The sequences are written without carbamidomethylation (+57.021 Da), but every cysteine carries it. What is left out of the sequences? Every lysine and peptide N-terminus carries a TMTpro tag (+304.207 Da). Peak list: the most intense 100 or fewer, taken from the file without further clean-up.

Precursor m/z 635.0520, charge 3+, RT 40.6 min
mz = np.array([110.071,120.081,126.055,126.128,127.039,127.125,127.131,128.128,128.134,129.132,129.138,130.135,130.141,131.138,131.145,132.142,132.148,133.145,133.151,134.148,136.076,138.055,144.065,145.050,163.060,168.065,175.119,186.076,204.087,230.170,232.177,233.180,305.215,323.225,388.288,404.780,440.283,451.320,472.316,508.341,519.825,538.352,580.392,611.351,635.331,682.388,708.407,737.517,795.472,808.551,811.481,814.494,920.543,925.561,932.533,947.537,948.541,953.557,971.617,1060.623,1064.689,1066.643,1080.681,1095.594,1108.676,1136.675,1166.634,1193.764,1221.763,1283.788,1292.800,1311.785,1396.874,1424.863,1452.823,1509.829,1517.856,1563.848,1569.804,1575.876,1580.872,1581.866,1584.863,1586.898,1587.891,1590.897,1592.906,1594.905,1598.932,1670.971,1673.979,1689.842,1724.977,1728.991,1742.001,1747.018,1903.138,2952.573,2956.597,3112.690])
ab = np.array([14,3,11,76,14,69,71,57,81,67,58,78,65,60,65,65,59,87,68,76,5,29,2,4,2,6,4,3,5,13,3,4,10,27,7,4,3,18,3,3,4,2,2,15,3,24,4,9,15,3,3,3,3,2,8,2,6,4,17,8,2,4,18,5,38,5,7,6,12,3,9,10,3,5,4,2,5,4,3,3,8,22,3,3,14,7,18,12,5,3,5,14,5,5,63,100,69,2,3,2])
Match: KAYHLACK
Confidence: 0.99
Close rivals: nothing close
Chemical formula: C68[13C]21H146N16[15N]6O20S
Mass error: +0.6 ppm
Explained intensity: 72%
Source protein: Protein kinase C and casein kinase substrate in neurons protein 1 (Pacsin1, Q9Z0W5)
Location: 155-162
Protein's organism: Rattus norvegicus
Observed mass: 1902.134 Da
Order not shown by the fragments: none
Identified fragments: 451.32 y1 | 611.35 y2 | 682.39 y3 | 795.47 y4 | 932.53 y5 | 1095.59 y6 | 1166.63 y7 | 737.52 b1 | 808.55 b2 | 404.78 b2++ | 971.62 b3 | 1108.68 b4 | 1221.76 b5 | 1292.80 b6 | 1452.82 b7 | 1080.68 a4 | 1193.76 a5 | 1903.14 precursor | 110.07 imm(H) | 136.08 imm(Y) | 305.22 intact tag | 126.13 tag reporter | 127.13 tag reporter | 127.13 tag reporter | 128.13 tag reporter | 128.13 tag reporter | 129.13 tag reporter | 129.14 tag reporter | 130.14 tag reporter | 130.14 tag reporter | 131.14 tag reporter | 131.15 tag reporter | 132.14 tag reporter | 132.15 tag reporter | 133.15 tag reporter | 133.15 tag reporter | 134.15 tag reporter

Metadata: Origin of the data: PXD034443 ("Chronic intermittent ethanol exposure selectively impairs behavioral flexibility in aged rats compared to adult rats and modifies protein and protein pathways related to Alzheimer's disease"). This one is from Rattus norvegicus. Experimental condition: material: hippocampus; time: young adult (8 weeks old at start); tmt mix: ethanol gavage and water gavage rats; fraction: 6. Proteins were subjected to digestion with trypsin. The data come from Q Exactive HF.